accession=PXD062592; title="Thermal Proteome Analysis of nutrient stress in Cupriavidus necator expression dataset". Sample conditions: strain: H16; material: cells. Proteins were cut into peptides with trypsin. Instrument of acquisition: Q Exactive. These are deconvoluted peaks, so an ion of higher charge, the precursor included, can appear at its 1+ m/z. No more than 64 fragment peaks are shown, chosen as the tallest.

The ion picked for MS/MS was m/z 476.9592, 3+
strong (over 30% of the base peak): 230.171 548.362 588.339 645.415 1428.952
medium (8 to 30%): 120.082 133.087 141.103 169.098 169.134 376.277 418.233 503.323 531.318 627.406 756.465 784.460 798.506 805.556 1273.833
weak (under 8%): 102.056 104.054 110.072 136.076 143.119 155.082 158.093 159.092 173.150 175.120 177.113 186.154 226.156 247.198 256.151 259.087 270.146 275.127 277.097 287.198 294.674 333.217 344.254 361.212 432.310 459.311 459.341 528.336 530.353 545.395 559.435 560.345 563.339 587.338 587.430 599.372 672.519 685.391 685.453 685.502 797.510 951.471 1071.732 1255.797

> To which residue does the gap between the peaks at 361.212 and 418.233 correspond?
Measured gap 57.021 versus residue mass 57.021: a match to glycine (G).

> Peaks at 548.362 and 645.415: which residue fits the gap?
The difference is 97.053, which corresponds to proline (P), residue mass 97.053.

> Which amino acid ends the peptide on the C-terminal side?
Residue: lysine (K).

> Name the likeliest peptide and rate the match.
[TMT6plex]-MGIGPVPATK[TMT6plex]
Posterior probability: 99%

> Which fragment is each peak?
M immonium (104.054) | int. PA-CO (141.103) | int. GP (155.082) | int. PA (169.098) | whole tag (230.171) | int. PAT (270.146) | a1 (333.217) | b1 (361.212) | y1 (376.277) | b2 (418.233) | y2-H2O (459.311) | a3 (503.323) | y3-H2O (530.353) | b3 (531.318) | y3 (548.362) | a4 (560.345) | b4 (588.339) | y4-H2O (627.406) | y4 (645.415) | b5 (685.391) | a6 (756.465) | b6 (784.460)

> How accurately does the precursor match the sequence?
Taking 476.9598 as the calculated m/z, the error equals -1.3 ppm.

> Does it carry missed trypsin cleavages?
No missed cleavages.

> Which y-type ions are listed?
y1, y3 and y4.